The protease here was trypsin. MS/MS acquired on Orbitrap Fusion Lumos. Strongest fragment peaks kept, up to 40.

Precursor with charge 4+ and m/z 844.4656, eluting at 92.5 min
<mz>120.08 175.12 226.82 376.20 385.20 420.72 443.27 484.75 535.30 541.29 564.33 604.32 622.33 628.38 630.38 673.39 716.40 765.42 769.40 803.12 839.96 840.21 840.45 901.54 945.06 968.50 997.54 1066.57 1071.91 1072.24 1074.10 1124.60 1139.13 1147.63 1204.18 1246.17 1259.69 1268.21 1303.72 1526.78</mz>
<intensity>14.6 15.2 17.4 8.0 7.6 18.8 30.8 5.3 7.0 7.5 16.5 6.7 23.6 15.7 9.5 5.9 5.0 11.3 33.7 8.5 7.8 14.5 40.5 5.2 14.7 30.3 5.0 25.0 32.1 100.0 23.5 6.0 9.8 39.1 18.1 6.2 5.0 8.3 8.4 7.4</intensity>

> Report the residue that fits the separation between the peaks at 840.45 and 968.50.
The step is 128.05; glutamine (Q) has residue mass 128.06 and matches it.

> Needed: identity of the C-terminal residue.
Arginine [R].

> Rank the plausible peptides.
(tmtpro)-TESFAQLFEESLK(tmtpro)EIETRPGSIVR - very strong, 99%

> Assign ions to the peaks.
840.45 = b5; 1147.63 = y17^2; 769.40 = b4; 443.27 = y8^2; 968.50 = b6; 622.33 = b3; 1074.10 = y16^2; 1204.18 = y18^2; 564.33 = y10^2; 628.38 = y6; 175.12 = y1; 945.06 = y14^2; 120.08 = immonium F; 840.21 = parent-NH3^4; 765.42 = y17^3; 1139.13 = y17-NH3^2; 630.38 = y14^3; 803.12 = y18^3; 1303.72 = y20^2; 1268.21 = y19^2; 839.96 = parent-H2O^4; 535.30 = b2; 604.32 = b3-H2O; 1124.60 = b14^2; 673.39 = y15^3; 901.54 = y13^2; 716.40 = y16^3; 1259.69 = y19-NH3^2; 997.54 = y9-NH3